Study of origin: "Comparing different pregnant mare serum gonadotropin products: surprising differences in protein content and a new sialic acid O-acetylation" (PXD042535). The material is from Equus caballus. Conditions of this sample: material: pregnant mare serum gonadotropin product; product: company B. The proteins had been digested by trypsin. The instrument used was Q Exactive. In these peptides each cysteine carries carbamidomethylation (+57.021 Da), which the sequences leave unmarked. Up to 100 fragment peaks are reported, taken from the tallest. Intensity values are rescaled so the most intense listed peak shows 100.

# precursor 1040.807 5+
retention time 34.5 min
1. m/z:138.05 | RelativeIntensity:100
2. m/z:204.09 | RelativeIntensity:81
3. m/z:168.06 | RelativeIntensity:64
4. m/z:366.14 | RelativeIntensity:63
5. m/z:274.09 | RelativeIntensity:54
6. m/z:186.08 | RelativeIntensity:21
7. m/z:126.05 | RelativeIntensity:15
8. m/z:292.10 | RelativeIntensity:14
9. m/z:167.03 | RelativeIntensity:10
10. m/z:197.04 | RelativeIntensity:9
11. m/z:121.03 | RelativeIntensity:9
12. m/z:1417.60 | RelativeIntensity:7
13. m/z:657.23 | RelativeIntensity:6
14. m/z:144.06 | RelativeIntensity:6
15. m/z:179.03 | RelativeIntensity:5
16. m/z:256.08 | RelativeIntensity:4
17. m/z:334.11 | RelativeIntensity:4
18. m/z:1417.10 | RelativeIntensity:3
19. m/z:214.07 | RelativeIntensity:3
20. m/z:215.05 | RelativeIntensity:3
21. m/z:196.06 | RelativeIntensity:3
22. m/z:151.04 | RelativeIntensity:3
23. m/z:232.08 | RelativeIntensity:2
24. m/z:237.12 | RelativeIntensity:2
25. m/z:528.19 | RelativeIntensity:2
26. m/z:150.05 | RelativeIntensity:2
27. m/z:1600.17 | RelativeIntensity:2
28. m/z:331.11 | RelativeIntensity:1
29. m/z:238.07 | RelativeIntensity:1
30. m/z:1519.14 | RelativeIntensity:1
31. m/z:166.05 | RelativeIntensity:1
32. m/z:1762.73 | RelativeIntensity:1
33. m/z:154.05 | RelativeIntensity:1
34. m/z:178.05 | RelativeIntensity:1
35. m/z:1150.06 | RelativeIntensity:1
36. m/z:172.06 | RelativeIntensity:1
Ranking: not identified